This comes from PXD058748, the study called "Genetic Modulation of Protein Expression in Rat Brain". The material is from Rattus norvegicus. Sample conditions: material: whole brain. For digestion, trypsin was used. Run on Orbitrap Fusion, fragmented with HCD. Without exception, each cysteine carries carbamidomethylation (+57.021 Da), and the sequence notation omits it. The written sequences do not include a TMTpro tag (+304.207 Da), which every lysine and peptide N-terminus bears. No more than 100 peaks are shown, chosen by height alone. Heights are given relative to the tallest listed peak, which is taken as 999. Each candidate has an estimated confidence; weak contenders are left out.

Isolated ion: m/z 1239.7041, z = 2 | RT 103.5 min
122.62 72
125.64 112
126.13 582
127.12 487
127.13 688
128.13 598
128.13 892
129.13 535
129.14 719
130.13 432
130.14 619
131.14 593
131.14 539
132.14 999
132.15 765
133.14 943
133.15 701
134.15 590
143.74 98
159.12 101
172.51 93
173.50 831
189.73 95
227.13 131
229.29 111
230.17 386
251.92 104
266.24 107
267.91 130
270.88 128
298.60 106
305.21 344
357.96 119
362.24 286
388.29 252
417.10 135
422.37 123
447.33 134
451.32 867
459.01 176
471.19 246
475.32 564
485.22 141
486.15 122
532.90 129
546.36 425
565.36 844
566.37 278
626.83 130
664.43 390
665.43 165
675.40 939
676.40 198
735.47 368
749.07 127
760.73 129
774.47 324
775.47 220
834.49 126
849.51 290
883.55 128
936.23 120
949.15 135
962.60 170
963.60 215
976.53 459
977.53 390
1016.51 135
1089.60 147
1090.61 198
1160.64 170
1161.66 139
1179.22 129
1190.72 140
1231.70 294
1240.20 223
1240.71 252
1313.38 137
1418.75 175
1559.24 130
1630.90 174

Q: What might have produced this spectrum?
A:
#1 GLAEVSDIAEQVLNAVNK - 0.99

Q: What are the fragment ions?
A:
- 451.32: y1
- 565.36: y2
- 664.43: y3
- 735.47: y4
- 849.51: y5
- 962.60: y6
- 362.24: b1
- 475.32: b2
- 546.36: b3
- 675.40: b4
- 774.47: b5
- 976.53: b7
- 1089.60: b8
- 1160.64: b9
- 447.33: a2
- 305.21: cleaved tag
- 126.13: reporter
- 127.12: reporter
- 127.13: reporter
- 128.13: reporter
- 128.13: reporter
- 129.13: reporter
- 129.14: reporter
- 130.13: reporter
- 130.14: reporter
- 131.14: reporter
- 131.14: reporter
- 132.14: reporter
- 132.15: reporter
- 133.14: reporter
- 133.15: reporter
- 134.15: reporter
- 566.37: y2 M+1
- 665.43: y3 M+1
- 676.40: b4 M+1
- 775.47: b5 M+1
- 977.53: b7 M+1
- 1090.61: b8 M+1
- 1161.66: b9 M+1

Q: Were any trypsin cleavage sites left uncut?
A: Zero.